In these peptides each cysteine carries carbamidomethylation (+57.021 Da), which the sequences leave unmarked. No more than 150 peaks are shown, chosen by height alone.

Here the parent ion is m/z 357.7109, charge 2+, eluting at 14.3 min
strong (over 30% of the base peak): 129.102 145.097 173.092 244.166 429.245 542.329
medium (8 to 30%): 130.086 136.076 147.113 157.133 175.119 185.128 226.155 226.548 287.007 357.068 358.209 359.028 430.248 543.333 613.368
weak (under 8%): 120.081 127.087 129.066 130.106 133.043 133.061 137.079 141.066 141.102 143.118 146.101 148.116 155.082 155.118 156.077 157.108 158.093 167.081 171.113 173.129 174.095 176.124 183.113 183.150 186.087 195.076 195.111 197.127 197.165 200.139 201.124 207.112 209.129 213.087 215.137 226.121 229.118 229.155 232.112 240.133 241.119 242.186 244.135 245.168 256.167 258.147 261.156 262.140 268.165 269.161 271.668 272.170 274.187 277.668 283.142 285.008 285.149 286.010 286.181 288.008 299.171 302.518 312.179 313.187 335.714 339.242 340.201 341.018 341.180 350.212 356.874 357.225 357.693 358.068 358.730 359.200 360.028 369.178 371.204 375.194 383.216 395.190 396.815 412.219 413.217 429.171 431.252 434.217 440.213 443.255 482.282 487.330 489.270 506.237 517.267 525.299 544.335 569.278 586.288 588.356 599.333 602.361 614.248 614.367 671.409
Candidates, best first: {"TAIANPK": 0.98}
Mass error: +0.1 ppm
Cleavages seen: 5 of 6
From protein: Uncharacterized protein (CBS1_04960, A0ABX5QRW9)
Position in protein: 243-249
Peptide ends: one end was not made by the enzyme
Order not shown by the fragments: A4-N5
Assigned peaks:
y1-H2O	129.102
y1-NH3	130.086
y1-H2O M+1	130.106
a2	145.097
a2 M+1	146.101
y1	147.113
y1 M+1	148.116
b2-H2O	155.082
int. AI-CO	157.133
int. AN-CO	158.093
b2	173.092
b2 M+1	174.095
int. AI	185.128
int. AN	186.087
y2-H2O	226.155
y2	244.166
y2 M+1	245.168
int. AIA	256.167
b3-H2O	268.165
y5^2	271.668
y5^2 M+1	272.170
int. ANP	283.142
int. IAN	299.171
y3-NH3	341.180
y4-NH3	412.219
y4	429.245
y4 M+1	430.248
y4 M+2	431.252
y5-NH3	525.299
y5	542.329
y5 M+1	543.333
y5 M+2	544.335
y6	613.368
y6 M+1	614.367

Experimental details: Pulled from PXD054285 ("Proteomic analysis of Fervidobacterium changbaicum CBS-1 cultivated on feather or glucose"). Species: Fervidobacterium changbaicum. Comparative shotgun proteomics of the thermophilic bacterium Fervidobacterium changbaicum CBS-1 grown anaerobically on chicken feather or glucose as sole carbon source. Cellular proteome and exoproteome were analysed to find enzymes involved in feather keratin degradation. Conditions of this sample: strain: CBS-1; genome: CP026721. The sample was digested using trypsin. Instrument: Orbitrap Exploris 480.